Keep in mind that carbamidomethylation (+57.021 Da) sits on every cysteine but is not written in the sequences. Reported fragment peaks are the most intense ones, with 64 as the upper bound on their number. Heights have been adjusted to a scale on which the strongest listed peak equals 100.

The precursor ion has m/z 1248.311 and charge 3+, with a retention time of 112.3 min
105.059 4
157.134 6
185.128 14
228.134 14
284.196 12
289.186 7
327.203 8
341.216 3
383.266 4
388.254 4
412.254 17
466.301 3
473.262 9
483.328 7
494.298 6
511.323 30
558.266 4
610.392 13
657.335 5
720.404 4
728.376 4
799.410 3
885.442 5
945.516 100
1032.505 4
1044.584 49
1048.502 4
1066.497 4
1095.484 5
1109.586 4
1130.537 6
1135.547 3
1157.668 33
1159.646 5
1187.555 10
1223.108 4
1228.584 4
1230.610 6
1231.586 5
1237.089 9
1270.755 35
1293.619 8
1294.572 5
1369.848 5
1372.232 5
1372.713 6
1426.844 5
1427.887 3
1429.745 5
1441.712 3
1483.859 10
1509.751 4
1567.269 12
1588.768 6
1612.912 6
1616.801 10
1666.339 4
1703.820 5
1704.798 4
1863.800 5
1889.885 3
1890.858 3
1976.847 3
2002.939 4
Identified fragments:
289.186	y3
388.254	y4
720.404	y7
945.516	y9
473.262	y9^2
1044.584	y10
1157.668	y11
1270.755	y12
1426.844	y14
1483.859	y15
1612.912	y16
1372.232	y26^2
1429.745	y27^2
1509.751	y28^2
1567.269	y29^2
1616.801	y30^2
1666.339	y31^2
185.128	b2
284.196	b3
412.254	b4
511.323	b5
610.392	b6
885.442	b8
1441.712	b13
1588.768	b14
1703.820	b15
1889.885	b17
2002.939	b18
1130.537	b20^2
1187.555	b22^2
1237.089	b23^2
1293.619	b24^2
494.298	b5-NH3
1228.584	b23-NH3^2
157.134	a2
483.328	a5
228.134	VQ internal
327.203	VQV internal
341.216	LVQ internal
383.266	GVLI internal
558.266	PQNFA internal
657.335	PQNFAV internal
Best match: ALVQVVN[+0.9840]CN[+0.9840]GERVFDGELQEGGVLIVPQNFAVAAK, probability 99%
Modified residues: deamidation on N7 and deamidation on N9 | Intensity explained: 85% | Bond coverage: 24 of 34 | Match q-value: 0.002 | Precursor neutral mass: 3741.911 Da | Residues the ladder does not order: A1-L2, G10-V13, G16-E17, P27-Q28, N29-A31, A33-K35

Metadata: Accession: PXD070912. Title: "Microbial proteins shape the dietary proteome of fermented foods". Sample conditions: material: tempeh; extract: SDS lysate, S-Trap tryptic peptides. For digestion, trypsin was used. Precursors were fragmented using HCD; instrument: Orbitrap Exploris 480.